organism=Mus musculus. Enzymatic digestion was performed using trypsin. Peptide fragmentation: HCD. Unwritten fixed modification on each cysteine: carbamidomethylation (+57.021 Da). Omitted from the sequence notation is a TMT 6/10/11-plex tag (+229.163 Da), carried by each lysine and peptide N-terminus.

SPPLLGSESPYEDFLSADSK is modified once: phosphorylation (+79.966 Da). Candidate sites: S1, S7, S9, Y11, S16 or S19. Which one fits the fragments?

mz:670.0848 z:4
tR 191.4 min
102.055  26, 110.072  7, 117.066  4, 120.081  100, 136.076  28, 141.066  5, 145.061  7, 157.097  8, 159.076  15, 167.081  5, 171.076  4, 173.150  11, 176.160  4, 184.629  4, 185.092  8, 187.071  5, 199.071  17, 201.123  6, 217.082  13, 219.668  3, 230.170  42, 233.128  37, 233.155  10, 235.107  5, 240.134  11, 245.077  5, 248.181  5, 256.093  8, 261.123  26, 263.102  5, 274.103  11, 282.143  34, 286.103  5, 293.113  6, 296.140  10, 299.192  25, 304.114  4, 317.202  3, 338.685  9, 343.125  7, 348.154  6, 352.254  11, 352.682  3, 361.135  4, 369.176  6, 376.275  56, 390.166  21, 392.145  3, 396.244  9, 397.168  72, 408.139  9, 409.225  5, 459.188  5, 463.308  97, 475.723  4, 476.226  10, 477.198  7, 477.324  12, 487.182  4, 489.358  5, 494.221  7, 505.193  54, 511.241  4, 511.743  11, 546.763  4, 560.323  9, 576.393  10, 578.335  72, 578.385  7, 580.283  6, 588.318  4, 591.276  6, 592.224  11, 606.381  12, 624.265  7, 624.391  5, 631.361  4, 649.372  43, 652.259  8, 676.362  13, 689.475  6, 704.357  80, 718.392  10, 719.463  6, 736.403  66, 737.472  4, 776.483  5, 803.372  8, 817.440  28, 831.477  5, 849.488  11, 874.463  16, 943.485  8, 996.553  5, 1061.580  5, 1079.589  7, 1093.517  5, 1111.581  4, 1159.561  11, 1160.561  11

Localization to S1 is in line with b1 at 397.168, b4 at 704.357 and b5 at 817.440; localization to S7 is not. b1 at 397.168, b4 at 704.357 and b5 at 817.440 will fit S1 but will not fit S9. Take b1 at 397.168, b4 at 704.357 and b5 at 817.440: this evidence fits S1 and not Y11. The answer is S1, corresponding to S(ph)PPLLGSESPYEDFLSADSK.

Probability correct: 99%
Assigned peaks:
y1 +K 376.275
y2 +S 463.308
y3 +D 578.335
y4 +A 649.372
y5 +S 736.403
y6 +L 849.488
y7 +F 996.553
y8 +D 1111.581
b1 +S(ph) 397.168
b2 +P 494.221
b3 +P 591.276
b4 +L 704.357
b5 +L 817.440
b6 +G 874.463
y3-H2O 560.323
y4-H2O 631.361
y5-H2O 718.392
y6-H2O 831.477
b2-H3PO4 396.244
b4-H3PO4 606.381
b5-H3PO4 719.463
b6-H3PO4 776.483
b7-H2O 943.485
b9-H3PO4 1079.589
b9-H2O 1159.561
a1 369.176
a4 676.362
int. GS-CO 117.066
int. SA-H2O 141.066
int. GS 145.061
int. SP-CO 157.097
int. SA 159.076
int. SP-H2O 167.081
int. SP 185.092
int. AD 187.071
int. SE-H2O 199.071
int. LS 201.123
int. SE 217.082
int. PY-CO 233.128
int. DF-CO 235.107
int. ED 245.077
int. GSE-H2O 256.093
int. PY 261.123
int. DF 263.102
int. GSE 274.103
int. SES-H2O 286.103
int. YE 293.113
int. SES 304.114
int. SPY 348.154
int. GSES 361.135
int. PYE 390.166
int. EDF 392.145
int. YED 408.139
int. ESPY 477.198
int. PYED 505.193
int. PYEDF 652.259
imm E 102.055
imm F 120.081
imm Y 136.076
cleaved tag 230.170
b9-H2O isotope 1160.561